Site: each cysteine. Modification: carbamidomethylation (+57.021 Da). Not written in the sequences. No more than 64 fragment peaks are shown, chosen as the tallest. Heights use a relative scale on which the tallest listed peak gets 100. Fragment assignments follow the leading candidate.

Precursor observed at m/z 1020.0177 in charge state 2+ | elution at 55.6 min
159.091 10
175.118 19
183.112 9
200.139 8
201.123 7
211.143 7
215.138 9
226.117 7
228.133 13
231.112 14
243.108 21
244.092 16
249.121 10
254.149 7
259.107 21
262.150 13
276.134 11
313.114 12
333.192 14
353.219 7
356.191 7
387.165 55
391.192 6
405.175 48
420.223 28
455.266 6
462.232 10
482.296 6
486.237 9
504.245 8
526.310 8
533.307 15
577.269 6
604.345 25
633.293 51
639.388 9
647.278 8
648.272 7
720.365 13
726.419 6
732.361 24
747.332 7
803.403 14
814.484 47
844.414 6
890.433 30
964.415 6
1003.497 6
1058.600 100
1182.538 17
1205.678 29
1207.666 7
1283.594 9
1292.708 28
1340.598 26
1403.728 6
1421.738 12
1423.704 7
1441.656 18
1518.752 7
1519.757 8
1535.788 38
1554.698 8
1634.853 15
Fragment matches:
  1058.600 y9
  387.165 b3-H2O
  405.175 b3
  814.484 y7
  1535.788 y13
  1205.678 y10
  1292.708 y11
  420.223 y3
  604.345 y5
  259.107 b2-H2O
  244.092 int(NE)
  1634.853 y14
  533.307 y4
  333.192 y2
  228.133 int(QV)
  1421.738 y12
  276.134 int(FQ)
  159.091 imm(W)
  249.121 a2
  183.112 int(LS-H2O)
  486.237 b4-H2O
  639.388 int(PFPIAL)
  200.139 int(QV-CO)
  504.245 b4
  1519.757 y13-NH3 13C
  211.143 int(PI)
  747.332 b6
  1518.752 y13-NH3
  201.123 int(LS)
  1403.728 y12-H2O
  482.296 int(PIALS)
  455.266 int(PFPI)
  964.415 b8-NH3
Best hit: EFQVNESFPFPIALSWK, very high, 99%
PTMs: none
Molecular formula: C99H139N21O26
Calculated monoisotopic mass: 2038.0200 Da
Share of listed intensity explained: 61%
Bond coverage: 11 of 16
Neutral mass: 2038.021 Da

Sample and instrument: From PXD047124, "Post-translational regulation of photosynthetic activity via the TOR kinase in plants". Organism: Nicotiana benthamiana. Conditions of this sample: material: leaf; treatment: biotin labelling; time: 30 min; extract: streptavidin enrichment of biotinylated proteins. Proteins were subjected to digestion with trypsin. The spectra come from Q Exactive, and fragmentation was by HCD.